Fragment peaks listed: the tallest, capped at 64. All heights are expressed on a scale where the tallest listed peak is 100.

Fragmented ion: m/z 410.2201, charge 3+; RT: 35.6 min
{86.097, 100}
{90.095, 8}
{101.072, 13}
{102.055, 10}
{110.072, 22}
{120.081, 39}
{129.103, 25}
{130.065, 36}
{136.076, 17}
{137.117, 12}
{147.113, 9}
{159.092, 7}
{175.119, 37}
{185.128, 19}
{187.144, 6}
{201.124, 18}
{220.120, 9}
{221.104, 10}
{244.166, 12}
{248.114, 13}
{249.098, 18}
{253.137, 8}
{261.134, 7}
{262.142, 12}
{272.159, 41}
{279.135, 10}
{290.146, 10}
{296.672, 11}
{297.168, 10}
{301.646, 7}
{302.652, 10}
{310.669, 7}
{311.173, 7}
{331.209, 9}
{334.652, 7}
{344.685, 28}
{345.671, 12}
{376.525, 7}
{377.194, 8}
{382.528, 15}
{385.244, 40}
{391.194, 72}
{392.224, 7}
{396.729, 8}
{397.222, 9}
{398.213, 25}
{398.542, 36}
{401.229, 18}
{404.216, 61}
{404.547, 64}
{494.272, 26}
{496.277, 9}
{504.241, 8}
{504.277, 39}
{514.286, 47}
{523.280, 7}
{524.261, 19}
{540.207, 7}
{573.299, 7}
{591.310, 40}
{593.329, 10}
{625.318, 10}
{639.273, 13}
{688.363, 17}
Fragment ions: {"175.119": "y1", "290.146": "y2", "391.194": "y3", "504.277": "y4", "591.310": "y5", "688.363": "y6", "344.685": "y6++", "573.299": "y5-H2O", "248.114": "b2-H2O", "249.098": "b2-NH3", "377.194": "b3-NH3", "523.280": "b4-H2O", "524.261": "b4-NH3", "262.142": "b4-H2O++", "310.669": "b5-H2O++", "101.072": "a1", "404.216": "precursor-H2O+++", "404.547": "precursor-NH3+++", "201.124": "int SL", "86.097": "L/I immonium", "110.072": "H immonium", "120.081": "F immonium"}
Peptide call: QHKFPSLTDR [very high, 99%]
Monoisotopic mass: 1227.6360 Da
Precursor error: +2.0 ppm
Share of listed intensity explained: 51%
From protein: Dynactin subunit 4 (DCTN4-p62, Q7K130)
Measured neutral mass: 1227.638 Da
Order not shown by the fragments: Q1-F4
Probably co-isolated: THEGDVVYGVR/3 at m/z 411.21, with y3 331.209, y4 494.272, b5 540.207, b6 639.273

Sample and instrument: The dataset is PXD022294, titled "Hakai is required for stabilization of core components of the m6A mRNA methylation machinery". The biological source of the sample is Drosophila melanogaster. Experimental condition: strain: S2R+; material: cells; silac mix: Hakai knockdown (heavy) vs lacZ control knockdown (light), forward. Digest: trypsin. How were the spectra acquired? On Q Exactive Plus, using HCD.